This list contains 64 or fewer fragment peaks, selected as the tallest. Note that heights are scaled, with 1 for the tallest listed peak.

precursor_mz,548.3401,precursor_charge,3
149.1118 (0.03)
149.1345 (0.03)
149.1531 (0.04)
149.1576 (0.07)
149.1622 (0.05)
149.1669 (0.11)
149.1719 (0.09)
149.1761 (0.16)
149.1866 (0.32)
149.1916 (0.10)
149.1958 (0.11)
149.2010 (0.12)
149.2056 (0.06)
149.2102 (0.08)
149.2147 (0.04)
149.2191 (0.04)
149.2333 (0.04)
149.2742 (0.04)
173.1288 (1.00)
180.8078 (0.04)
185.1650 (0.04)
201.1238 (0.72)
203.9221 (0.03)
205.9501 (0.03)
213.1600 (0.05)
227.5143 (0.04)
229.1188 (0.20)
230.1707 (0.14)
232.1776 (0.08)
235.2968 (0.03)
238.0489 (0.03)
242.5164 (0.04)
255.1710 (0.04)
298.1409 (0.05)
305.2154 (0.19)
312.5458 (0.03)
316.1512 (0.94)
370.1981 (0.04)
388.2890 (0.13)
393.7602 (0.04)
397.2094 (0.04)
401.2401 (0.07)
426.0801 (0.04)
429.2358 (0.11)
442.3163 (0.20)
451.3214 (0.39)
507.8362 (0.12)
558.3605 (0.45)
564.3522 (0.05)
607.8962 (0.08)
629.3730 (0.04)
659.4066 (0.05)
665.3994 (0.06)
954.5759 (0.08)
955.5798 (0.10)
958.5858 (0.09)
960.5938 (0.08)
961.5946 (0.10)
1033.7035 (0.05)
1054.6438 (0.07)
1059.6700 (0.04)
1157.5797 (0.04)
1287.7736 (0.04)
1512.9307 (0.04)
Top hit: SLDLVTMK[TMTpro]K[TMTpro] - 99%
Modifications: a TMTpro tag on K8 and a TMTpro tag on K9
Theoretical neutral mass: 1641.9985 Da
Precursor error: +0.0 ppm
Matched intensity: 59%
Cleavages seen: 7 of 8
Residues the ladder does not order: S1-L2
Peak labels: y1 (451.3214); y2(2+) (442.3163); y3(2+) (507.8362); y4(2+) (558.3605); y5(2+) (607.8962); b2 (201.1238); b3 (316.1512); b4 (429.2358); b3-H2O (298.1409); a2 (173.1288); a4 (401.2401); LV-CO internal (185.1650); LV internal (213.1600); LD internal (229.1188); MK[TMTpro] internal (564.3522); TMK[TMTpro] internal (665.3994); cleaved tag (305.2154)

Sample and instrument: Sample: Mus musculus. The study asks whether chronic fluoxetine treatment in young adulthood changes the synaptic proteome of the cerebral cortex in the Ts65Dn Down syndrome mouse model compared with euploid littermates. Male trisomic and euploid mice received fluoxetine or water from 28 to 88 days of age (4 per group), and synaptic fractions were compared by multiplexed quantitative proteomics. Experimental condition: strain: Ts65Dn x B6C3F1 offspring; material: cerebral cortex synaptic fraction; extract: Triton-insoluble synaptic fraction. enzyme=trypsin. MS/MS acquired on Orbitrap Fusion.